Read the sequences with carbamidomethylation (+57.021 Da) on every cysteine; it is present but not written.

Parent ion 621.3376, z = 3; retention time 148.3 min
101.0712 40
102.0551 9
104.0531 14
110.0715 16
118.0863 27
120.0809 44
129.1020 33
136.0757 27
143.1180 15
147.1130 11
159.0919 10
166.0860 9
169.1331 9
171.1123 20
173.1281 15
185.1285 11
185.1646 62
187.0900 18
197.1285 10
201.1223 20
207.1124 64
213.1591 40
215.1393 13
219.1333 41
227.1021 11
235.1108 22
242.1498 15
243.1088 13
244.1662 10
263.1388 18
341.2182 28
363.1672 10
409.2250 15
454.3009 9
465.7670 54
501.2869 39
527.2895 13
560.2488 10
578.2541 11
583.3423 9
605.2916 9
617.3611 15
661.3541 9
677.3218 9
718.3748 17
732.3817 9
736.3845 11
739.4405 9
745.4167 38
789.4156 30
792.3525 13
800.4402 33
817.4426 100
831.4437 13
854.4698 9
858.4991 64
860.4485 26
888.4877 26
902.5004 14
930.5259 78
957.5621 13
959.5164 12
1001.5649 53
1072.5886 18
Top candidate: SFQNTVDLVIQRELTV
Conf.: confident
Not ruled out: none close
Calculated mass: 1860.9945 Da
Protein's organism: Homo sapiens
Peak identities:
imm. Q	101.0712
imm. E	102.0551
y1	118.0863
imm. F	120.0809
y2-H2O	201.1223
a2	207.1124
y2	219.1333
b2	235.1108
internal VIQ	341.2182
b3	363.1672
internal LVIQ	454.3009
internal IQRE	527.2895
b5-H2O	560.2488
b5	578.2541
y5	617.3611
b6	677.3218
y6	745.4167
b7	792.3525
y7	858.4991
y8	957.5621

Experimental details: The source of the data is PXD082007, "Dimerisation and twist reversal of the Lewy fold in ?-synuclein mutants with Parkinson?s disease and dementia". The sample material stems from Homo sapiens. Sample conditions: material: brain; extract: sarkosyl-insoluble fraction; method: label-free LC-MS/MS, Q Exactive Plus. Enzyme: trypsin. Fragmentation method: HCD.